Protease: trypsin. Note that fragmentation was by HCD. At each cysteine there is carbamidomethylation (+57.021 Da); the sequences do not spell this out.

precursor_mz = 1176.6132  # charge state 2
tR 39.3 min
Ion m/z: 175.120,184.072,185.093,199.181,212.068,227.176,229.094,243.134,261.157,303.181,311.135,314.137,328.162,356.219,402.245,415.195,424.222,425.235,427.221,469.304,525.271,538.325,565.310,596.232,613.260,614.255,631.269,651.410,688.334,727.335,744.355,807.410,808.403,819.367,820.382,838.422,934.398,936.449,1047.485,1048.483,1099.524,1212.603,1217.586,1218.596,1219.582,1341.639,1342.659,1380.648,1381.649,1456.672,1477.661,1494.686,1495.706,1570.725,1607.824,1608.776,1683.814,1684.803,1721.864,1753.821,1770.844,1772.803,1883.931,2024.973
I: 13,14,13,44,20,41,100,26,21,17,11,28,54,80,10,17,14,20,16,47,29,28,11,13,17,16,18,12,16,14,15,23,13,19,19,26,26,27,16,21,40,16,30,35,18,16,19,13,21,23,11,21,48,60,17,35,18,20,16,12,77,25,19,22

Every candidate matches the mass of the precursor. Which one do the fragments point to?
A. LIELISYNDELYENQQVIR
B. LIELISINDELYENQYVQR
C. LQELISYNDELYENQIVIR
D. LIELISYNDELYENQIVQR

Candidate B, LIELISINDELYENQYVQR.

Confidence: 99%
Ion assignments: 175.120: y1; 303.181: y2; 402.245: y3; 565.310: y4; 807.410: y6; 936.449: y7; 1099.524: y8; 1212.603: y9; 1341.639: y10; 1456.672: y11; 1570.725: y12; 1683.814: y13; 1770.844: y14; 1883.931: y15; 227.176: b2; 356.219: b3; 469.304: b4; 1753.821: y14-NH3; 651.410: b6-H2O; 199.181: a2; 1684.803: y13+i
Likely co-fragmented peptide: NNVSSEIINYGIIDMYTYNK (2+), giving 229.094: b2; 261.157: y2; 328.162: b3; 415.195: b4; 424.222: y3; 525.271: y4; 631.269: b6; 688.334: y5; 744.355: b7; 934.398: y7; 1047.485: y8; 1217.586: y10; 1380.648: y11